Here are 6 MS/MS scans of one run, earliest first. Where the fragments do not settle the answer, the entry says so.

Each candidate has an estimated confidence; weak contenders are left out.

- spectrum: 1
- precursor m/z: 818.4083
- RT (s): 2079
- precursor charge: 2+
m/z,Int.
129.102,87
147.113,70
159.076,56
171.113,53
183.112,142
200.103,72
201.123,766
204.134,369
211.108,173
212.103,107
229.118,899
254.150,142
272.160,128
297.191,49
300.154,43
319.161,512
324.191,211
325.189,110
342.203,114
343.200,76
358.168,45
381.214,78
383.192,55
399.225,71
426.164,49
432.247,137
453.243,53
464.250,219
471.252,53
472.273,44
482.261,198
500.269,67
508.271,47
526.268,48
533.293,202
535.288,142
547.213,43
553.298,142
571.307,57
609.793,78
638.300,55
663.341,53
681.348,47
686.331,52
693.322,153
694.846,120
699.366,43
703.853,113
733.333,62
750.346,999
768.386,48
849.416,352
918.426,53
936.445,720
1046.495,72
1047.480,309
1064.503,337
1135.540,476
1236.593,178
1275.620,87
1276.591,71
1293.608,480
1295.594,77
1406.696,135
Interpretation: EVLGTAQSVGC[+57.0215]TIDGK via the M+1 peak (almost certain)
Fragment matches: {"y1-H2O+": 129.102, "y1+": 147.113, "internal-GT": 159.076, "internal-LG": 171.113, "internal-AQ": 200.103, "a2+": 201.123, "y2+": 204.134, "b2-H2O+": 211.108, "b2+": 229.118, "internal-LGT-H2O": 254.150, "internal-LGT": 272.160, "y3+": 319.161, "b3-H2O+": 324.191, "b3+": 342.203, "internal-LGTA": 343.200, "b4-H2O+": 381.214, "b4+": 399.225, "y4+": 432.247, "b5-H2O+": 482.261, "b5+": 500.269, "y5+": 533.293, "b6-H2O+": 553.298, "b6+": 571.307, "y12-H2O++": 609.793, "y13-H2O++": 638.300, "b7-H2O+": 681.348, "y6+": 693.322, "y14-H2O++": 694.846, "b7+": 699.366, "y14++": 703.853, "y7+": 750.346, "b8-H2O+": 768.386, "y8+": 849.416, "y9-H2O+": 918.426, "y9+": 936.445, "y10-H2O+": 1046.495, "y10-NH3+": 1047.480, "y10+": 1064.503, "y11+": 1135.540, "y12+": 1236.593, "y13-NH3+": 1276.591, "y13+": 1293.608, "y14+": 1406.696}

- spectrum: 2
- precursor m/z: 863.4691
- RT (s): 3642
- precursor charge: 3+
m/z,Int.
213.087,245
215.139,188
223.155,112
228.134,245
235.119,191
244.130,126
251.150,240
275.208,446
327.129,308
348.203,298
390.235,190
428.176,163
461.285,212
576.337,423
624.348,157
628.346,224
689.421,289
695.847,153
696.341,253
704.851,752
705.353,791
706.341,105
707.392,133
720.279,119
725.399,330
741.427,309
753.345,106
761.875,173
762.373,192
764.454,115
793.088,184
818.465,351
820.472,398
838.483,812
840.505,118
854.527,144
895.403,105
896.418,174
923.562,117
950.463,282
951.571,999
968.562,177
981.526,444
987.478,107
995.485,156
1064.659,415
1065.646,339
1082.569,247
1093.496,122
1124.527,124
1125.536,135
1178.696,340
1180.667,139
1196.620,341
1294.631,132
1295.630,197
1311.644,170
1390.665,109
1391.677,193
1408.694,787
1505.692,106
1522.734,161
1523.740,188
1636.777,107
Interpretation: LPHLYTLILNPDNTYEISVDKK via the M+2 peak (almost certain)
Fragment matches: {"internal-PD": 213.087, "internal-TL": 215.139, "internal-HL-CO": 223.155, "internal-LN": 228.134, "internal-PH": 235.119, "internal-DK": 244.130, "internal-HL": 251.150, "y2+": 275.208, "internal-NPD": 327.129, "b3+": 348.203, "y3+": 390.235, "internal-PDNT": 428.176, "b4+": 461.285, "y5+": 576.337, "b5+": 624.348, "y6+": 689.421, "y12-H2O++": 695.847, "y12-NH3++": 696.341, "y12++": 704.851, "y12++ isotope": 705.353, "b6-H2O+": 707.392, "internal-PDNTYE": 720.279, "b6+": 725.399, "y13++": 761.875, "y13++ isotope": 762.373, "y7+": 818.465, "b7-H2O+": 820.472, "b7+": 838.483, "b8+": 951.571, "y8+": 981.526, "b9+": 1064.659, "y9+": 1082.569, "b10+": 1178.696, "y10+": 1196.620, "y11-NH3+": 1294.631, "y11-NH3+ isotope": 1295.630, "y11+": 1311.644, "y12-NH3+": 1391.677, "y12+": 1408.694, "y13+": 1522.734, "y13+ isotope": 1523.740}

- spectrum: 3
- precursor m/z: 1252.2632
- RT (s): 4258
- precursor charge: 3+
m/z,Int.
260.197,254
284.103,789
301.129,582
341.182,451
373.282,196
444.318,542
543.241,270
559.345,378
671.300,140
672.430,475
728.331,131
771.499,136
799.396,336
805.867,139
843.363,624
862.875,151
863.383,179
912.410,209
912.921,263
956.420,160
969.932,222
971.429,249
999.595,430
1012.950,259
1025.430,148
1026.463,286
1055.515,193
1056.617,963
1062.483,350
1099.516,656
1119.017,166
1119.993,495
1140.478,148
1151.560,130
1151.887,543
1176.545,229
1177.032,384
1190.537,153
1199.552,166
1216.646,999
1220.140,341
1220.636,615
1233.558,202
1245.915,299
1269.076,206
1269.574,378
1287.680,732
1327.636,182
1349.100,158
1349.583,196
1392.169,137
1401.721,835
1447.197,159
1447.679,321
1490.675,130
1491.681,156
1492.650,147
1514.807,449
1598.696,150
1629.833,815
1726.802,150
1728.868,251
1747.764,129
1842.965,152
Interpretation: WNPDKSDQKPYMQEYNVDLNAC[+57.0215]GPMVLDALIK via the M+2 peak (almost certain)
Fragment matches: {"y2+": 260.197, "b2-NH3+": 284.103, "b2+": 301.129, "internal-PDK": 341.182, "y3+": 373.282, "y4+": 444.318, "internal-PDKSD": 543.241, "y5+": 559.345, "internal-PDKSDQ": 671.300, "y6+": 672.430, "b6+": 728.331, "y7+": 771.499, "b7+": 843.363, "b8+": 971.429, "y9+": 999.595, "b16++": 1012.950, "y10+": 1056.617, "b17++": 1062.483, "b9+": 1099.516, "b18++": 1119.993, "y30+++": 1151.560, "y30+++ isotope": 1151.887, "b19++": 1176.545, "y11+": 1216.646, "b20++": 1233.558, "prec-NH3+++": 1245.915, "b21++": 1269.076, "b21++ isotope": 1269.574, "y12+": 1287.680, "y23++": 1327.636, "b22++": 1349.100, "y13+": 1401.721, "y25-NH3++": 1447.197, "b12+": 1490.675, "b12+ isotope": 1491.681, "y14+": 1514.807, "y15+": 1629.833, "b14+": 1747.764, "y17+": 1842.965}

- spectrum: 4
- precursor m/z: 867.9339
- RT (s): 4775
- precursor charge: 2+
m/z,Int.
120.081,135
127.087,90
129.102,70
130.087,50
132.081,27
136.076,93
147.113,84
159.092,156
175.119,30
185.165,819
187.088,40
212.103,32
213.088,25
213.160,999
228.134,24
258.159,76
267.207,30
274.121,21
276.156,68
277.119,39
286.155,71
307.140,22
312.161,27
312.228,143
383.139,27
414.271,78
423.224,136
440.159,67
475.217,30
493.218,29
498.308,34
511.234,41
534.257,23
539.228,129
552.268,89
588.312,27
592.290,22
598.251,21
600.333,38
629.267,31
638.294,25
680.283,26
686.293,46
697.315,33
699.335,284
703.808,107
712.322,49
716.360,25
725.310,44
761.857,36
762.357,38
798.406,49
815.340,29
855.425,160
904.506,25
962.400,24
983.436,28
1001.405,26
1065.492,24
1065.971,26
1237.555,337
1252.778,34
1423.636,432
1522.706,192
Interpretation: VIVWN[-17.0265]GPMGVFEFEK (more likely than not)
Fragment matches: {"immonium F": 120.081, "y1-H2O+": 129.102, "y1-NH3+": 130.087, "y1+": 147.113, "immonium W": 159.092, "a2+": 185.165, "b2+": 213.160, "internal-VW-CO": 258.159, "y2+": 276.156, "internal-FE": 277.119, "internal-VW": 286.155, "b3+": 312.228, "internal-N[-17.0265]GPM": 383.139, "y3+": 423.224, "b4+": 498.308, "y4-H2O+": 534.257, "y4+": 552.268, "y5+": 699.335, "y12-NH3++": 703.808, "y12++": 712.322, "y13++": 761.857, "y13++ isotope": 762.357, "y6+": 798.406, "y7+": 855.425, "y11+": 1237.555, "y12+": 1423.636, "y13+": 1522.706}

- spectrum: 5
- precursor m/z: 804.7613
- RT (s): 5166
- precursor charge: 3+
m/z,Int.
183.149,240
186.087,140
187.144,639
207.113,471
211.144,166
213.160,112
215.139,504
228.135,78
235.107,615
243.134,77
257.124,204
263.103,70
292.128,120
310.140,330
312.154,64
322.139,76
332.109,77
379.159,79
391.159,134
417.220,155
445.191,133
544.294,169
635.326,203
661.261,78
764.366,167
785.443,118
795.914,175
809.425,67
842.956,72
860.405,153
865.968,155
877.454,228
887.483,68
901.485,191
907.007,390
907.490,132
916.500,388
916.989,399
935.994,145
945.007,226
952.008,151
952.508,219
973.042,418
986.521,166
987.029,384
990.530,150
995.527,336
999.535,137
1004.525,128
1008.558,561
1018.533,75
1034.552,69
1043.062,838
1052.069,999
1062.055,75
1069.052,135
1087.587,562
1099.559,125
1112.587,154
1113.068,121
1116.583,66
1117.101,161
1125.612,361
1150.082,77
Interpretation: GQALVTEQ[+0.9840]ILEAAPLLEAFGNAR (more likely than not) or GQALVTEQILEAAPLLEAFGNAR via the M+1 peak (less likely)
A deamidated peptide is hard to tell from a heavier isotope of the unmodified one.
Fragment matches (best match): {"b2+": 186.087, "b3+": 257.124, "y4+": 417.220, "y10++": 544.294, "y6+": 635.326, "y7+": 764.366, "y8+": 877.454, "y9+": 990.530, "y10+": 1087.587}

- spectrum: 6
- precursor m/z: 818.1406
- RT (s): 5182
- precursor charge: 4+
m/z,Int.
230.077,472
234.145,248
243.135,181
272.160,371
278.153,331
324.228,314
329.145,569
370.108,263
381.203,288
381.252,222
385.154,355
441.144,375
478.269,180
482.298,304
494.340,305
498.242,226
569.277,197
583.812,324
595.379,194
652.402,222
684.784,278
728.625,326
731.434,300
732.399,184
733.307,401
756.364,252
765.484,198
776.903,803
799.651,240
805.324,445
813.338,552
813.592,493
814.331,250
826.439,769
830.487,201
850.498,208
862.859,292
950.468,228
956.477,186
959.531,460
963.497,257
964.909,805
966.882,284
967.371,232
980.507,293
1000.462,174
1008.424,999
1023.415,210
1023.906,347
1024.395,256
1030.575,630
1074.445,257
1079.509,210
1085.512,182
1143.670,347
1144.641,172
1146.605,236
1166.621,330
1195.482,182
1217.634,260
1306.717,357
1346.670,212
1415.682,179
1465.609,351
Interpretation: TGIPIIGIIENMSGFVC[+57.0215]PHC[+57.0215]SDC[+57.0215]TNIFSK via the M+2 peak (highly likely)
Fragment matches: {"y2+": 234.145, "b3+": 272.160, "internal-IPI": 324.228, "b5+": 482.298, "b6+": 595.379, "b7+": 652.402, "y11++": 684.784, "y12++": 733.307, "b8+": 765.484, "y13++": 813.338, "y14++": 862.859, "y16++": 964.909, "y17++": 1008.424, "y20++": 1195.482, "y12+": 1465.609}

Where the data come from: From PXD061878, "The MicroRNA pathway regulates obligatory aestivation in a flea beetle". The sample under study is from Psylliodes chrysocephalus. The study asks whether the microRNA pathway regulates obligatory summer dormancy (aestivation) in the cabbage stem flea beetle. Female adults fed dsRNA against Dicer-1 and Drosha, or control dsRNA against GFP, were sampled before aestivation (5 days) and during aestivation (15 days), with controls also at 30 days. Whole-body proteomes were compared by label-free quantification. The sample: material: whole body, adult females (pool of 4). The protein sample was treated with trypsin for digestion. MS/MS on Q Exactive, fragmentation by HCD.